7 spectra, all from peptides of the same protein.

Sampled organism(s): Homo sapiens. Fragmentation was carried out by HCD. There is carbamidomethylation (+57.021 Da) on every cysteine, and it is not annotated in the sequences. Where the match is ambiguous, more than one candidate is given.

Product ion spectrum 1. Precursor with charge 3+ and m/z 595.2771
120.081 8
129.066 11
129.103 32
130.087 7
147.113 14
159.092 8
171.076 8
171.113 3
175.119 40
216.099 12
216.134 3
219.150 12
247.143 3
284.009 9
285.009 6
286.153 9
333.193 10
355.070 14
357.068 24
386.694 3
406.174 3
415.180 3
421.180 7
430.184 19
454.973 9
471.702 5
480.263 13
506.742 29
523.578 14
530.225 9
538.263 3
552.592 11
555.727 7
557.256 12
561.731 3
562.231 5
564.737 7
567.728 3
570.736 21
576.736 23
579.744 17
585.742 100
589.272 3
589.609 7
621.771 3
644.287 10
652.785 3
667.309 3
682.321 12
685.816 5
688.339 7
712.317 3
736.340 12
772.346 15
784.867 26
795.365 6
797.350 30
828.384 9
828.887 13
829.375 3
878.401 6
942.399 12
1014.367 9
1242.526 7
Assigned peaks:
* 129.10 = y1-H2O
* 797.35 = y6
* 506.74 = y8++
* 784.87 = y13++
* 772.35 = b8
* 523.58 = y13+++
* 147.11 = y1
* 480.26 = y3
* 828.89 = y14++ isotope
* 216.10 = b3
* 557.26 = int(PTKDD)
* 736.34 = y12++
* 682.32 = y5
* 552.59 = y14+++
* 129.07 = b2
* 333.19 = y2
* 644.29 = int(PTKDDS)
* 828.38 = y14++
* 120.08 = immonium F
* 159.09 = immonium W
* 1242.53 = y10
* 130.09 = y1-NH3
* 685.82 = y11++
* 621.77 = y10++
* 652.79 = b13++
* 589.27 = parent-H2O+++
Peptide call: GASPTKDDSKDSDFWK (99%)

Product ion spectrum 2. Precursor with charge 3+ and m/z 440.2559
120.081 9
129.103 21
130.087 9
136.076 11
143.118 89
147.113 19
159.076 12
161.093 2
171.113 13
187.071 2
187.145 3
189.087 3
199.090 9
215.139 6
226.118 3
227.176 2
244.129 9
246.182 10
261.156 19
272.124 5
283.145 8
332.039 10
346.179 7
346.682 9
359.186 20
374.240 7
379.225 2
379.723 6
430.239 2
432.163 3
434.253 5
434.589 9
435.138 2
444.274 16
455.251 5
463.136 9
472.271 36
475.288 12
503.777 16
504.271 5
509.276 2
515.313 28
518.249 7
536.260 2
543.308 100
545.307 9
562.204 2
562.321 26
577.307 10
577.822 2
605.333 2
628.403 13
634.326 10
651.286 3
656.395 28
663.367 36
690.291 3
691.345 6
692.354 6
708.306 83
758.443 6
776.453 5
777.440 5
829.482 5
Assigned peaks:
* 543.31 = b5
* 472.27 = b4
* 663.37 = y6
* 515.31 = a5
* 656.40 = b6
* 562.32 = y5
* 129.10 = y1-H2O
* 359.19 = b3
* 261.16 = y2
* 147.11 = y1
* 444.27 = a4
* 475.29 = y4
* 244.13 = y2-NH3
* 130.09 = y1-NH3
* 374.24 = y3
* 215.14 = int(LT)
* 379.72 = y7-H2O++
* 758.44 = y7-H2O
* 434.25 = parent-H2O+++
* 776.45 = y7
* 829.48 = y8-H2O
* 187.15 = int(LT-CO)
* 189.09 = int(TS)
* 379.23 = b7++
* 577.82 = b11-H2O++
* 161.09 = int(TS-CO)
Peptide call: RAMLALTSTLNK (99%)

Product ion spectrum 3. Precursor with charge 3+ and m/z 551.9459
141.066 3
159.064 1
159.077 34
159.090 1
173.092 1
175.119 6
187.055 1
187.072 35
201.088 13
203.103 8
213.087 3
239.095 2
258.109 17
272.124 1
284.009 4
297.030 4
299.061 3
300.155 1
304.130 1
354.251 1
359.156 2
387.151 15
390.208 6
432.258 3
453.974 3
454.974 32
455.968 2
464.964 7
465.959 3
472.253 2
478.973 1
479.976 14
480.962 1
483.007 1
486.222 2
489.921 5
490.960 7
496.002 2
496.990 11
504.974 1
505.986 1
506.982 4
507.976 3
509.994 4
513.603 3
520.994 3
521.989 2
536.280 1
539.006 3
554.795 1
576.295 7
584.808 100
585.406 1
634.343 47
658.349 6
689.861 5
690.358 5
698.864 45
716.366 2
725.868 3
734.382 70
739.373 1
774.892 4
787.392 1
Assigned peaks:
* 584.81 = y9++
* 734.38 = y12++
* 634.34 = y10++
* 698.86 = y11++
* 187.07 = b2
* 159.08 = a2
* 258.11 = b3
* 387.15 = b4
* 201.09 = int(AE)
* 576.30 = y9-NH3++
* 658.35 = y5
* 175.12 = y1
* 690.36 = y11-H2O++ isotope
* 689.86 = y11-H2O++
* 489.92 = y12+++
* 432.26 = y3
* 513.60 = y13+++
* 725.87 = y12-NH3++
* 359.16 = a4
* 486.22 = b5
* 472.25 = y7++
* 536.28 = y8++
* 787.39 = y6
* 300.16 = int(AEV)
* 173.09 = int(AE-CO)
* 272.12 = int(AAE)
Peptide call: DAAEVPQREPEKER (99%)

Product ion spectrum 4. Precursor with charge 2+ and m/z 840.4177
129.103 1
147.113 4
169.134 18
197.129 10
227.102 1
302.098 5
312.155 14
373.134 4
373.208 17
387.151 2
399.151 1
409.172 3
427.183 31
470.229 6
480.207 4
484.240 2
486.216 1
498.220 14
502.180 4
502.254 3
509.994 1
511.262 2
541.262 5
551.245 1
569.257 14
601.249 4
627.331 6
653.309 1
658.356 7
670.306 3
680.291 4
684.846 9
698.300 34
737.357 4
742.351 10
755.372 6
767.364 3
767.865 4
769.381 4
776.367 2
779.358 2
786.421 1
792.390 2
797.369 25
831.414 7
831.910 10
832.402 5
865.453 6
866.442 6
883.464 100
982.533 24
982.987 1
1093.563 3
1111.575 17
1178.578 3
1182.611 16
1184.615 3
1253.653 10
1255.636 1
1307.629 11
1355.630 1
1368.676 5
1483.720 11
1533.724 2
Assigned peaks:
* 883.46 = y7
* 698.30 = b7
* 427.18 = b4
* 797.37 = b8
* 982.53 = y8
* 169.13 = a2
* 373.21 = y3
* 1111.58 = y9
* 1182.61 = y10
* 498.22 = b5
* 569.26 = b6
* 312.16 = b3
* 1307.63 = b12
* 1483.72 = y13
* 742.35 = y13++
* 197.13 = b2
* 831.91 = parent-NH3++
* 1253.65 = y11
* 684.85 = y12++
* 831.41 = parent-H2O++
* 658.36 = y5
* 627.33 = y11++
* 865.45 = y7-H2O
* 866.44 = y7-NH3
* 470.23 = a5
* 541.26 = a6
* 1368.68 = y12
* 302.10 = int(DDA)
* 769.38 = y6-NH3
* 680.29 = b7-H2O
* 767.87 = b14++ isotope
* 373.13 = int(DDAA)
* 147.11 = y1
* 737.36 = int(PQREPE)
* 480.21 = b5-H2O
* 1178.58 = b11
* 670.31 = a7
* 767.36 = b14++
* 409.17 = b4-H2O
* 502.25 = y4
* 1093.56 = y9-H2O
* 511.26 = int(PQRE)
* 779.36 = b8-H2O
* 1533.72 = b14
* 387.15 = int(DAAE)
* 484.24 = y4-H2O
* 551.25 = b6-H2O
* 227.10 = int(EP)
* 786.42 = y6
* 129.10 = y1-H2O
Peptide call: PVDDAAEVPQREPEK (99%)

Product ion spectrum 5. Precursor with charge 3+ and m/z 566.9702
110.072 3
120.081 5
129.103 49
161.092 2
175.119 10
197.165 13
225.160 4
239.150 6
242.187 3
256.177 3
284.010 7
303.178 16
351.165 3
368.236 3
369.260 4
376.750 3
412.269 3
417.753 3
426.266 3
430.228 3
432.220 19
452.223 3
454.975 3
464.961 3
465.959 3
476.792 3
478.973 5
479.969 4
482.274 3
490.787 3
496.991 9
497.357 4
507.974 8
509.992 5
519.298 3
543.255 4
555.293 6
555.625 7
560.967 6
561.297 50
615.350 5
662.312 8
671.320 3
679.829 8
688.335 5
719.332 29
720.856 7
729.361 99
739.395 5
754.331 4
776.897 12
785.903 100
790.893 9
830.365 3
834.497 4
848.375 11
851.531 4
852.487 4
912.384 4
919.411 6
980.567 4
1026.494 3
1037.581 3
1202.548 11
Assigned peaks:
* 785.90 = y14++
* 729.36 = y13++
* 561.30 = parent-NH3+++
* 719.33 = y7
* 432.22 = y4
* 303.18 = y3
* 776.90 = y14-H2O++
* 848.38 = y8
* 1202.55 = y11
* 175.12 = y1
* 679.83 = y12++
* 662.31 = y6
* 560.97 = parent-H2O+++
* 919.41 = y9
* 851.53 = b7
* 225.16 = b2-NH3
* 543.26 = y5-H2O
* 369.26 = int(IVR)
* 834.50 = b7-NH3
* 980.57 = b8
* 497.36 = b4
* 490.79 = b8++
* 417.75 = b7-NH3++
* 482.27 = b8-NH3++
* 426.27 = b7++
* 351.17 = y7-H2O++
* 242.19 = b2
* 519.30 = b9++
* 671.32 = y12-NH3++
* 256.18 = int(VR)
* 1037.58 = b9
* 830.37 = y8-H2O
Peptide call: KIVRPWAEGTEEGAR (99%)

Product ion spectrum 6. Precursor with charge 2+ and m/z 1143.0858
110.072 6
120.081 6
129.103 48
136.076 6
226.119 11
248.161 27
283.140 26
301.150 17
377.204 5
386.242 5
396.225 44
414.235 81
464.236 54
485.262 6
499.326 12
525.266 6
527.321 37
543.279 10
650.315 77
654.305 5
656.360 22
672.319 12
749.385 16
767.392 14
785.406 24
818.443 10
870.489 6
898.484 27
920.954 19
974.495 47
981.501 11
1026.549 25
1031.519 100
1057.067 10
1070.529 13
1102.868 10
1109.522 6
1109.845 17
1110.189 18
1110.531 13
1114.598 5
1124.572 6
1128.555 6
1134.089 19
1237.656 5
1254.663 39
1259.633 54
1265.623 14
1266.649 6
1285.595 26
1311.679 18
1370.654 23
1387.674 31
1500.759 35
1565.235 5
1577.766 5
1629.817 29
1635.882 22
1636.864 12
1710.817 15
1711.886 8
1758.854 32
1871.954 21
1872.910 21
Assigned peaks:
* 1031.52 = y9
* 414.24 = b4
* 650.32 = y5
* 1259.63 = y11
* 464.24 = y4
* 129.10 = y1-H2O
* 974.50 = y8
* 396.23 = b4-H2O
* 1254.66 = b11
* 527.32 = b5
* 1500.76 = y13
* 1758.85 = y15
* 1387.67 = y12
* 1629.82 = y14
* 898.48 = b8
* 248.16 = y2
* 283.14 = b3-H2O
* 1026.55 = b9
* 785.41 = b7
* 1370.65 = y12-NH3
* 656.36 = b6
* 1635.88 = b15
* 1871.95 = y16
* 1134.09 = parent-H2O++
* 1311.68 = b12
* 301.15 = b3
* 749.39 = y6
* 767.39 = b7-H2O
* 499.33 = a5
* 226.12 = int(PQ)
* 818.44 = b15++
* 1057.07 = y18++
* 485.26 = int(IIEE)
* 870.49 = a8
* 386.24 = a4
* 377.20 = y3
Peptide call: GDKIIEELQDLGPQVWSETK (99%)

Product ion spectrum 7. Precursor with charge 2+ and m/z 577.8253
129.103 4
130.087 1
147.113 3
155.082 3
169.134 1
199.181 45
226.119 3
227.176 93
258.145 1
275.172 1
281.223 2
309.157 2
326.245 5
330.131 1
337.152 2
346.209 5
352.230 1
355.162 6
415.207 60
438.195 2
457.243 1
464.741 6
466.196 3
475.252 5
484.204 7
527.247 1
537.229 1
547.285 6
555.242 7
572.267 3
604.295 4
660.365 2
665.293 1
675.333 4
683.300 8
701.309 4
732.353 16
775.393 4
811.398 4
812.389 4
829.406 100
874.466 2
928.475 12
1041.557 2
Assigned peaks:
* 829.41 = y8
* 227.18 = b2
* 415.21 = y8++
* 199.18 = a2
* 732.35 = y7
* 928.48 = y9
* 555.24 = int(PGAEEA)
* 484.20 = int(PGAEE)
* 464.74 = y9++
* 355.16 = int(PGAE)
* 326.25 = b3
* 346.21 = y3
* 475.25 = y4
* 675.33 = y6
* 811.40 = y8-H2O
* 129.10 = y1-H2O
* 604.30 = y5
* 226.12 = int(PGA)
* 155.08 = int(PG)
* 147.11 = y1
* 1041.56 = y10
* 330.13 = int(AEE)
* 130.09 = y1-NH3
* 275.17 = y2
* 258.15 = y2-NH3
* 457.24 = y4-H2O
Peptide call: ILVPGAEEAQK (99%)

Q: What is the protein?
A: Protein OS-9 (OS9, Q13438).

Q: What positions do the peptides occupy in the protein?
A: GDKIIEELQDLGPQVWSETK (269-288), GASPTKDDSKDSDFWK (298-313), PVDDAAEVPQREPEK (388-402), DAAEVPQREPEKER (391-404), RAMLALTSTLNK (488-499), KIVRPWAEGTEEGAR (594-608), ILVPGAEEAQK (625-635).

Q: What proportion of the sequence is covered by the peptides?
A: 91 of 667 amino acid residues (14%).